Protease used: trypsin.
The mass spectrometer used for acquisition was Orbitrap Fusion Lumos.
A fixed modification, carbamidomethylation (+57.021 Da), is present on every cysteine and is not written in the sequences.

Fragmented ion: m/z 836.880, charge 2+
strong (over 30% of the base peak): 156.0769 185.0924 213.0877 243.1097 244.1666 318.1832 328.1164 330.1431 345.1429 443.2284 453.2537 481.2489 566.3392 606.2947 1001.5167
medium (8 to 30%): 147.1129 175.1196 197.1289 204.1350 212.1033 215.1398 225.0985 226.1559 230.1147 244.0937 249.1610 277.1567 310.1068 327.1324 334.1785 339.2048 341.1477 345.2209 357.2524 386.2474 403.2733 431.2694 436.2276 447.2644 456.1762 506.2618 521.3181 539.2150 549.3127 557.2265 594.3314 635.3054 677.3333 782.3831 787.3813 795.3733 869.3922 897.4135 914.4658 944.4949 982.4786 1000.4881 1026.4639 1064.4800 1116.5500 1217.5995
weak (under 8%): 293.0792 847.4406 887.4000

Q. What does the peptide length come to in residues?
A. 16 residues.

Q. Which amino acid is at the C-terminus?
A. H (histidine).

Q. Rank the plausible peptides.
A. {"DPDQTDGPGLAYLSSH": "99%"}

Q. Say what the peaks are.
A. 156.0769 is y(1), 185.0924 is a(2), 212.1033 is GPG internal, 213.0877 is b(2), 225.0985 is y(2)-H2O, 243.1097 is y(2), 310.1068 is b(3)-H2O, 327.1324 is DGPG internal, 328.1164 is b(3), 330.1431 is y(3), 339.2048 is PGLA internal, 341.1477 is PDQ internal, 345.1429 is DQT internal, 443.2284 is y(4), 456.1762 is b(4), 539.2150 is b(5)-H2O, 557.2265 is b(5), 606.2947 is y(5), 677.3333 is y(6), 847.4406 is y(8), 944.4949 is y(9), 1001.5167 is y(10), 1116.5500 is y(11), 1217.5995 is y(12)

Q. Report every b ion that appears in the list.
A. b2, b3, b4 and b5.

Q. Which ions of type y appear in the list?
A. y1, y2, y3, y4, y5, y6, y8, y9, y10, y11 and y12.